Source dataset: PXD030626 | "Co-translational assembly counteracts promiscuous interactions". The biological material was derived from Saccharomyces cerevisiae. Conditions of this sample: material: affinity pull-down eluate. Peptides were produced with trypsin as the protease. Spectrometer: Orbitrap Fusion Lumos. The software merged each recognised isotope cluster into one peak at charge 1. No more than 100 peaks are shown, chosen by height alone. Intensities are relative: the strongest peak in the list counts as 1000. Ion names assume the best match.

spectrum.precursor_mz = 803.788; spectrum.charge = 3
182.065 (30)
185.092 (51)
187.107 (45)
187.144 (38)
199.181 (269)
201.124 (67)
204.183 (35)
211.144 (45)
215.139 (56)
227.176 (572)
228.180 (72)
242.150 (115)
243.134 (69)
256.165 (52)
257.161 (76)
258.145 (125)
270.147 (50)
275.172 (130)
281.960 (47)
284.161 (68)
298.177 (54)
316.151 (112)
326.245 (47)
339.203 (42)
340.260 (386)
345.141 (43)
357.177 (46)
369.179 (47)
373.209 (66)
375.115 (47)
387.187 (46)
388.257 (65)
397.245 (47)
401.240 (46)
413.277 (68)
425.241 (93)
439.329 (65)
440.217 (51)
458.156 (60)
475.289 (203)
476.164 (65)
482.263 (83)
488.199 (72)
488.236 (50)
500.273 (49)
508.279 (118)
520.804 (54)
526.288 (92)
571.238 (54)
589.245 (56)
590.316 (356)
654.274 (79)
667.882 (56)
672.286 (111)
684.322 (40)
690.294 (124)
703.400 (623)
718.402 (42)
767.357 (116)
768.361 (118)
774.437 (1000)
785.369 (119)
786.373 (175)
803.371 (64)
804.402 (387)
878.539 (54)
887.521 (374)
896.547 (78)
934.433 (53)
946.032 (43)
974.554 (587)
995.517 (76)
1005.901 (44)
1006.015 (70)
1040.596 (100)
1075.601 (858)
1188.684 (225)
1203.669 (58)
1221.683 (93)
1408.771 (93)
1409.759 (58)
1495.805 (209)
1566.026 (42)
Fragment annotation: 275.172 y2 +QK; 388.257 y3 +L; 475.289 y4 +S; 590.316 y5 +D; 703.400 y6 +L; 774.437 y7 +A; 887.521 y8 +L; 974.554 y9 +S; 1075.601 y10 +T; 1188.684 y11 +I; 1408.771 y13 +GY; 1495.805 y14 +S; 227.176 b2 +LL; 340.260 b3 +I; 439.329 b4 +V; 1221.683 b12; 257.161 y2-18; 258.145 y2-17; 896.547 b9-18; 1040.596 b11-18; 1203.669 b12-18; 199.181 a2; 187.107 internal VS; 187.144 internal IT-28; 201.124 internal SI; 215.139 internal IT; 242.150 internal LQ; 316.151 internal LDS; 326.245 internal LIV; 373.209 internal TSLA; 387.187 internal ALDS; 401.240 internal IVST; 413.277 internal LIVS; 228.180 b2+i
Top hit: LLIVSTSSISGYITSLALDSLQK - 99%
Chemical formula: C108H185N25O36
Protein's organism: Saccharomyces cerevisiae
Stretches of unproven order: S5-I9, G11-Y12, Q22-K23